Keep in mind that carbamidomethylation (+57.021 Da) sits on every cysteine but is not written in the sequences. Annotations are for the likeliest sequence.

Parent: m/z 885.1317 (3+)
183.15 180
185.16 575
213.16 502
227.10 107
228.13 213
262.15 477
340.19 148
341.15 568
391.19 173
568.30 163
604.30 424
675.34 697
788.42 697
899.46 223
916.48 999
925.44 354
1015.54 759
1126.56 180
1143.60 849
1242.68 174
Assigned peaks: 262.15 is y2+; 391.19 is y3+; 604.30 is y5+; 675.34 is y6+; 788.42 is y7+; 916.48 is y8+; 1015.54 is y9+; 1143.60 is y10+; 1242.68 is y11+; 213.16 is b2+; 899.46 is y8-NH3+; 185.16 is a2+; 227.10 is int(PE); 228.13 is int(VQ); 340.19 is int(PLE); 341.15 is int(PEN)
ID: VILDGSPENPLEFVQVQIANVESR, high, 90%
Modified residues: none; Molecular formula: C117H189N31O39; Precursor mass error: -1.0 ppm; Protein match: D-3-phosphoglycerate dehydrogenase (LOC100819264, I1LEI9); Location: 459-482

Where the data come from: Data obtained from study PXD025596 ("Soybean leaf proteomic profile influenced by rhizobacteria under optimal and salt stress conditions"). Organism of origin: Glycine max. Recorded for this sample: material: leaf; setting: growth chamber, vermiculite; time: 28 days after planting. Protease for the digest: trypsin. MS instrument: Q Exactive HF.